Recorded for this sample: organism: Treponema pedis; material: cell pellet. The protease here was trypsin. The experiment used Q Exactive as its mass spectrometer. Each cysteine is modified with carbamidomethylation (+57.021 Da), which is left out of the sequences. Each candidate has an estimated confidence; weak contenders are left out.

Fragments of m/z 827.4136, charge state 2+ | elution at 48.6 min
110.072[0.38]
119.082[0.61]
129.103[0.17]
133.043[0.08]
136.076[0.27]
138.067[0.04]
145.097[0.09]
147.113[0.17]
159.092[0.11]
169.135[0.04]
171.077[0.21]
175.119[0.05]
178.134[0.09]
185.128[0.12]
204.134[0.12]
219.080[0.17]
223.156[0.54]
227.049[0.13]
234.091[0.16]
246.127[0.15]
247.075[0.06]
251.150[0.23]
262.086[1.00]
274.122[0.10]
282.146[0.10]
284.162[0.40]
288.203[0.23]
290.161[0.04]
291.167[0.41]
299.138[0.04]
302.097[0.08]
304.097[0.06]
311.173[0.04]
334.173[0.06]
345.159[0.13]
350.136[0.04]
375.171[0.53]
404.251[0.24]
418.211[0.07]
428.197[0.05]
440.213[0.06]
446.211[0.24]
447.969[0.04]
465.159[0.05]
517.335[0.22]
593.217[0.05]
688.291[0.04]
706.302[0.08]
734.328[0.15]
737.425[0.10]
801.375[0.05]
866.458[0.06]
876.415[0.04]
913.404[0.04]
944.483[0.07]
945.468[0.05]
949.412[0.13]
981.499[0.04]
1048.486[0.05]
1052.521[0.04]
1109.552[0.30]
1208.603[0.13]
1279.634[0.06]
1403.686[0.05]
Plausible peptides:
#1 TCLAVGADEGYLISGK [confident]
Calculated mass: 1652.8080 Da
Share of listed intensity explained: 53%
Cleavages seen: 13 of 15
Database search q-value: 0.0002
Protein match: Electron transfer flavoproteinalpha/beta-subunit (TPE_1252, S5ZMC3)
Annotation: y1-18 (129.10); imm. C(cam) (133.04); imm. Y (136.08); y1 (147.11); int(LA) (185.13); y2 (204.13); a2 (234.09); int(CL-28) (246.13); b2 (262.09); int(CL) (274.12); y3 (291.17); int(DEG) (302.10); int(CLA) (345.16); int(EGY) (350.14); b3 (375.17); y4 (404.25); a4 (418.21); b4-18 (428.20); b4 (446.21); int(DEGY) (465.16); y5 (517.34); y7 (737.43); y8 (866.46); y9 (981.50); y10 (1052.52); y11 (1109.55); y12 (1208.60); y13 (1279.63)